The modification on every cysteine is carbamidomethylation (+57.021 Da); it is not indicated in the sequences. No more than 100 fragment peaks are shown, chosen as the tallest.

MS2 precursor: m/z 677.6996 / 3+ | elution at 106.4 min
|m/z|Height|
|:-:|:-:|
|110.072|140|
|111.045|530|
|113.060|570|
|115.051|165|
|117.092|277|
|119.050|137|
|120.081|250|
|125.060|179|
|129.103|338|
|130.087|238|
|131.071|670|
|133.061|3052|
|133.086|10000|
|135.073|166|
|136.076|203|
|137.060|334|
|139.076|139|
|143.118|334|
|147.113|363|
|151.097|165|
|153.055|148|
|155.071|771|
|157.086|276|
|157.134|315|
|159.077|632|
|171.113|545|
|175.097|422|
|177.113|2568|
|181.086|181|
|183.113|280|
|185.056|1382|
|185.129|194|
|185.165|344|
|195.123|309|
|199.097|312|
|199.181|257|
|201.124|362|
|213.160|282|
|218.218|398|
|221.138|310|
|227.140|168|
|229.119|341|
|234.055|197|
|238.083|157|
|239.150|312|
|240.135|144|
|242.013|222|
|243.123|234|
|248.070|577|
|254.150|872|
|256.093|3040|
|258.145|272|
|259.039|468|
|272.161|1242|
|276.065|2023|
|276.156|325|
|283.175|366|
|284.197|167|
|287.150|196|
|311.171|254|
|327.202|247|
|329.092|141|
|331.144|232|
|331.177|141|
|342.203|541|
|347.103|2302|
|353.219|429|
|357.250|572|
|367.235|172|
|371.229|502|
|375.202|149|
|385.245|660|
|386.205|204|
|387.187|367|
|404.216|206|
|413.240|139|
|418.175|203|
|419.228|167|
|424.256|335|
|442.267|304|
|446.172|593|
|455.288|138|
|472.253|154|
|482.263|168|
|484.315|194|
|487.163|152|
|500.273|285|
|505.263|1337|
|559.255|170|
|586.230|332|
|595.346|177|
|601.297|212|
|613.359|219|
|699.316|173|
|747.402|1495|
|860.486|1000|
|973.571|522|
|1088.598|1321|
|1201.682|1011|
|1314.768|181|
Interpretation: DCAVLSAIIDLIK[GG]TQEK, probability 99%
Mods: a diglycine remnant of ubiquitin on K13
Precursor mass error: +2.5 ppm
Bond coverage: 14 of 16
What each peak is:
ion	m/z
y1 +K	147.113
y2 +E	276.156
y3 +Q	404.216
y4 +T	505.263
y5 +K[GG]	747.402
y6 +I	860.486
y7 +L	973.571
y8 +D	1088.598
y9 +I	1201.682
y10 +I	1314.768
b2 +DC	276.065
b3 +A	347.103
b4 +V	446.172
b5 +L	559.255
y1-H2O	129.103
y1-NH3	130.087
y2-H2O	258.145
y3-H2O	386.205
y3-NH3	387.187
b3-H2O	329.092
b7-H2O	699.316
a2	248.070
a4	418.175
internal-LSA-H2O	254.150
internal-LSA	272.161
internal-AVL	284.197
internal-CAV	331.144
internal-IID	342.203
internal-AVLS	371.229
internal-LSAI	385.245
internal-AIID	413.240
internal-IIDL	455.288
internal-K[GG]TQ	472.253
internal-K[GG]TQE	601.297

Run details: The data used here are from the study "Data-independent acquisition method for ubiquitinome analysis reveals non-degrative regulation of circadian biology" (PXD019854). Taxonomy: Homo sapiens. Experimental condition: strain: U2OS; material: cells; treatment: MG132 (proteasome inhibitor); dose: 10 µM; time: 4 h; medium: DMEM with 10% fetal bovine serum; extract: diGly (K-ε-GG) antibody enrichment; fraction: pool P1. Proteins were proteolysed with trypsin. Precursors were fragmented using HCD; instrument: Q Exactive.